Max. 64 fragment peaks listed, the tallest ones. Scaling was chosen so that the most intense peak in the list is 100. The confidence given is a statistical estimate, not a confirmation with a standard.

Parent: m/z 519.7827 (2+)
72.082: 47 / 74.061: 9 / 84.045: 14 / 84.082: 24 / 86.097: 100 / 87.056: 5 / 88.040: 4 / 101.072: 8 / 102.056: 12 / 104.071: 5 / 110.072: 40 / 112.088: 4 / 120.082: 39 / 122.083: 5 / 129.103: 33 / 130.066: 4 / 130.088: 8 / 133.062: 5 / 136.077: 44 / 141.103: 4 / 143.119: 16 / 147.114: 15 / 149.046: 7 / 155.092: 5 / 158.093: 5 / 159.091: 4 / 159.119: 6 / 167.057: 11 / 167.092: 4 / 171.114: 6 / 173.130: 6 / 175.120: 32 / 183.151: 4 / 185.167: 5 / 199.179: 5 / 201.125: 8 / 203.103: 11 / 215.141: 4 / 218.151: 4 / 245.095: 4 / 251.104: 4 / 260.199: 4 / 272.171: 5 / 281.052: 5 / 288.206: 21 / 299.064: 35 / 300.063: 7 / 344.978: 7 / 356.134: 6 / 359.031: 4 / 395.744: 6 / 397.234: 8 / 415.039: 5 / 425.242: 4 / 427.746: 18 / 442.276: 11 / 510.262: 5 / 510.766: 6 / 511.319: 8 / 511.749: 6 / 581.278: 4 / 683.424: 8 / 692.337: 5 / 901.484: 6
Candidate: HW(diox)QIPLGR, probability 45%
Observed mass: 1037.551 Da
Annotation: {"y1": 175.120, "y4": 442.276, "y6": 683.424, "y7": 901.484, "b2": 356.134, "y1-NH3": 158.093, "y4-NH3": 425.242, "parent-H2O++": 510.766, "Q-NH3 immonium": 84.045, "L/I immonium": 86.097, "Q immonium": 101.072, "H immonium": 110.072, "R-NH3 immonium": 112.088, "W immonium": 159.091}

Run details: Organism: Homo sapiens. enzyme=trypsin. Instrument = Q Exactive HF; fragmentation = HCD.